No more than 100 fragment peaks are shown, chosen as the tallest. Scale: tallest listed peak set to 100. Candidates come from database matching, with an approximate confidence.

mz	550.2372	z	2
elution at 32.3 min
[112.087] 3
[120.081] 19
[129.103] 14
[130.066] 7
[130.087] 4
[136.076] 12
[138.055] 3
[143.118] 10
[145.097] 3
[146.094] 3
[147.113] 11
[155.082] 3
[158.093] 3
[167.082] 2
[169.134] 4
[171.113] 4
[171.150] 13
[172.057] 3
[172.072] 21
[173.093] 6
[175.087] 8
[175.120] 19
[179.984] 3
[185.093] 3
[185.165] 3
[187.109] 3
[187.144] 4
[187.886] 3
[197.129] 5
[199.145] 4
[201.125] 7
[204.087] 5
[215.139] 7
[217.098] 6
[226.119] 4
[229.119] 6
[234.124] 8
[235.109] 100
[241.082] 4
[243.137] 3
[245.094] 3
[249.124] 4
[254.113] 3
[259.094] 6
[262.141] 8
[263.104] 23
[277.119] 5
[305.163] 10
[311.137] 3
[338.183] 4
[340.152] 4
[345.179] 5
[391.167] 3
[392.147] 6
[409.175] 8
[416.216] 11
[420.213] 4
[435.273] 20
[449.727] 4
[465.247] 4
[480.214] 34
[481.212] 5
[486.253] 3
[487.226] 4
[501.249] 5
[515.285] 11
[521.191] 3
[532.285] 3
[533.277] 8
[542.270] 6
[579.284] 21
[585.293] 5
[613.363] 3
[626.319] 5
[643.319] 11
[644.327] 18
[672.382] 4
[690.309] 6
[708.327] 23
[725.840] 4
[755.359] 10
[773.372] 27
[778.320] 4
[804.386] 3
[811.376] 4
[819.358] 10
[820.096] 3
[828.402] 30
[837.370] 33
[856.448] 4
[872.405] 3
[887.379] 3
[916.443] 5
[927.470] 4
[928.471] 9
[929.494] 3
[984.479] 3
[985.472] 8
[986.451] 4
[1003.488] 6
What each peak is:
120.08,Imm-F
129.10,y1-18
130.09,y1-17
147.11,y1
235.11,a2
245.09,b2-18
262.14,y2
263.10,b2
345.18,y3-64
391.17,y3-18
392.15,b3
409.18,y3
416.22,y4-64
480.21,y4
515.29,y5-64
521.19,b4
579.28,y5
644.33,y6-64
690.31,y6-18
708.33,y6
773.37,y7-64
819.36,y7-18
837.37,y7
Candidate: N[Deamidated]FEEVAM[Oxidation]DK
Confidence: almost certain
Molecular formula: C46H70N10O19S | Theoretical neutral mass: 1098.4539 Da | Precursor mass error: +5.4 ppm | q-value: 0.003

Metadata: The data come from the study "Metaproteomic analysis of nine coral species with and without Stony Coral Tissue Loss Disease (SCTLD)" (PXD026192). Sample conditions: organism: Diploria labyrinthiformis; material: coral nubbin (tissue with skeleton). Protease for the digest: trypsin. Which instrument? Orbitrap Fusion Lumos.